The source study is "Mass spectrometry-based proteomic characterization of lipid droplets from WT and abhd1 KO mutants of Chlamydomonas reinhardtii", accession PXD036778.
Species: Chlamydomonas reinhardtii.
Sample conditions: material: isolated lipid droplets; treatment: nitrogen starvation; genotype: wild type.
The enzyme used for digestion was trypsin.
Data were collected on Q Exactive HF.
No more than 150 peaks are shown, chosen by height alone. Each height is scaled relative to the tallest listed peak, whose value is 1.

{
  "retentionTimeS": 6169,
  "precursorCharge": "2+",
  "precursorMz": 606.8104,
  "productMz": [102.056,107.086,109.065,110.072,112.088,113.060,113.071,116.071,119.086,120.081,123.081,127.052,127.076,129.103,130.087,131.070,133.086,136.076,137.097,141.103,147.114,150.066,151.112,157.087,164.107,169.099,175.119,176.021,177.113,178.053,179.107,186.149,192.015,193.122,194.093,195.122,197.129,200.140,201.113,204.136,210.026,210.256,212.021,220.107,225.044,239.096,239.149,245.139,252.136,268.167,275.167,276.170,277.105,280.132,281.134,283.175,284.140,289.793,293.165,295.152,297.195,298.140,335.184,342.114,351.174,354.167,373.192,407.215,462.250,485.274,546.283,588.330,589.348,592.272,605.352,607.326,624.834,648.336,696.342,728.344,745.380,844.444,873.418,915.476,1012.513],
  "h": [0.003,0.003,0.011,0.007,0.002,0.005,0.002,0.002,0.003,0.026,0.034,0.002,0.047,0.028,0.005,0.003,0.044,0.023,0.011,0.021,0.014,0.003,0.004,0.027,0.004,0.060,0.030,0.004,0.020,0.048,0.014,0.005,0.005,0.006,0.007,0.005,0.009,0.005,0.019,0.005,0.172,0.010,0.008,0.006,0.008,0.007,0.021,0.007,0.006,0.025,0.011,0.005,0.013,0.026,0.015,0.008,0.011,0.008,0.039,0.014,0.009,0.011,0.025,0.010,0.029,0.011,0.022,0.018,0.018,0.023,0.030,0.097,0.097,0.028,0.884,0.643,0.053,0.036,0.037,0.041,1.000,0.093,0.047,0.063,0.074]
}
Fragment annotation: y1 +R at 175.12 | y3 +WT at 462.25 | y4 +W at 648.34 | y5 +P at 745.38 | y5++ at 373.19 | y6 +V at 844.44 | y7 +A at 915.48 | b3 +EAP at 298.14 | y5-NH3 at 728.34 | b3-H2O at 280.13 | a1 at 102.06 | internal AP-CO at 141.10 | internal AP at 169.10 | internal VP at 197.13 | internal PAV at 268.17 | internal PW at 284.14 | R-NH3 immonium at 112.09
Candidates:
1. EAPAVPWWTR, probability 99%
Modifications: none; Chemical formula: C58H81N15O14; Error: -2.1 ppm; Bond coverage: 6 of 9; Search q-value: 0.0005; Source protein: AB hydrolase-1 domain-containing protein (CHLRE_01g000300v5, A0A2K3E4S1); Residues: 113-122; Precursor neutral mass: 1211.606 Da; Residues the ladder does not order: E1-P3, W8-T9